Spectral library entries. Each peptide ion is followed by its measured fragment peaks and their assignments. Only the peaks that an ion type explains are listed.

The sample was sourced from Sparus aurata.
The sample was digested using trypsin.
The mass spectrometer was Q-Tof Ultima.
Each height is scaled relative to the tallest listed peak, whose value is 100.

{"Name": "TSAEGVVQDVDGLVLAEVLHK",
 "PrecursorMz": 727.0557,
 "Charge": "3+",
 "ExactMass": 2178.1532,
 "ms2": {"171.084": [24, "b_2-H2O"],"228.135": [28, "int. VQ"],"242.120": [45, "b_3-H2O"],"244.097": [32, "int. QD"],"251.156": [34, "int. LH"],"266.164": [47, "y_2-H2O"],"284.174": [87, "y_2"],"286.144": [34, "int. EGV"],"300.158": [30, "int. AEV"],"343.166": [70, "int. VQD"],"385.213": [25, "int. EGVV"],"397.253": [57, "y_3"],"413.241": [31, "int. VLAE"],"428.197": [26, "b_5-H2O"],"496.325": [38, "y_4"],"511.306": [33, "y_9^2"],"527.248": [36, "b_6-H2O"],"545.268": [29, "b_6"],"625.375": [46, "y_5"],"696.416": [86, "y_6"],"759.394": [26, "y_14-H2O^2"],"809.499": [100, "y_7"],"908.567": [66, "y_8"],"1078.667": [44, "y_10"],"1193.690": [54, "y_11"],"1292.768": [25, "y_12"],"1407.822": [30, "y_13"]}}
Confidence: very strong

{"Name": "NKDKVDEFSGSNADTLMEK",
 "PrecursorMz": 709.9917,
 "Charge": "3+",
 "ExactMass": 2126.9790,
 "ms2": {"226.118": [49, "b_2-NH3"],"243.142": [28, "b_2"],"245.079": [31, "int. DE"],"258.143": [58, "y_2-H2O"],"276.156": [55, "y_2"],"341.144": [24, "b_3-NH3"],"358.176": [36, "b_3"],"407.196": [100, "y_3"],"458.229": [27, "int. DKVD"],"475.225": [30, "int. TLME"],"520.282": [51, "y_4"],"621.331": [94, "y_5"],"736.358": [80, "y_6"],"807.395": [59, "y_7"],"829.418": [31, "b_7"],"921.438": [55, "y_8"],"1008.463": [24, "y_9"],"1047.495": [27, "y_10-H2O"],"1065.498": [49, "y_10"],"1152.529": [42, "y_11"]}}
Confidence: very strong

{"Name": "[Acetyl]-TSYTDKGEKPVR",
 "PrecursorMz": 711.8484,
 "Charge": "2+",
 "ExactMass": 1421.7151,
 "ms2": {"136.079": [4, "imm. Y"],"175.128": [5, "y_1"],"213.098": [8, "b_2-H2O"],"223.118": [8, "int. SY-CO"],"244.142": [5, "int. DK"],"251.114": [6, "int. SY"],"334.154": [4, "int. SYT-H2O"],"345.188": [4, "int. TDK"],"352.167": [5, "int. SYT"],"366.181": [7, "a_3"],"371.255": [24, "y_3"],"376.168": [12, "b_3-H2O"],"394.177": [8, "b_3"],"467.197": [4, "int. SYTD"],"495.228": [8, "b_4"],"499.354": [38, "y_4"],"628.406": [9, "y_5"],"668.401": [5, "y_6-NH3"],"685.426": [69, "y_6"],"796.498": [4, "y_7-NH3"],"813.525": [62, "y_7"],"911.523": [5, "y_8-NH3"],"924.429": [7, "b_8"],"928.557": [37, "y_8"],"1029.605": [50, "y_9"],"1052.533": [4, "b_9"],"1192.672": [18, "y_10"],"1279.703": [23, "y_11"],"1422.766": [100, "prec"],"1423.747": [4, "prec 13C"]}}
Confidence: very strong

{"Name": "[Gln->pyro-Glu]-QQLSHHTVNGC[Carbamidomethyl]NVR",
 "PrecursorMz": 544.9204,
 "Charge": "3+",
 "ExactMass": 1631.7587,
 "ms2": {"175.124": [24, "y_1"],"240.098": [32, "b_2"],"353.177": [20, "b_3"],"371.203": [23, "y_3-NH3"],"388.231": [27, "y_3"],"548.246": [19, "y_4"],"559.283": [24, "b_5-H2O"],"577.286": [36, "b_5"],"588.291": [22, "y_10-H2O^2"],"605.282": [62, "y_5"],"686.333": [32, "a_6"],"702.290": [33, "y_6-NH3"],"714.338": [37, "b_6"],"719.334": [100, "y_6"],"797.372": [49, "b_7-H2O"],"801.370": [21, "y_7-NH3"],"818.407": [50, "y_7"],"919.452": [54, "y_8"],"1056.504": [33, "y_9"]}}
Confidence: very strong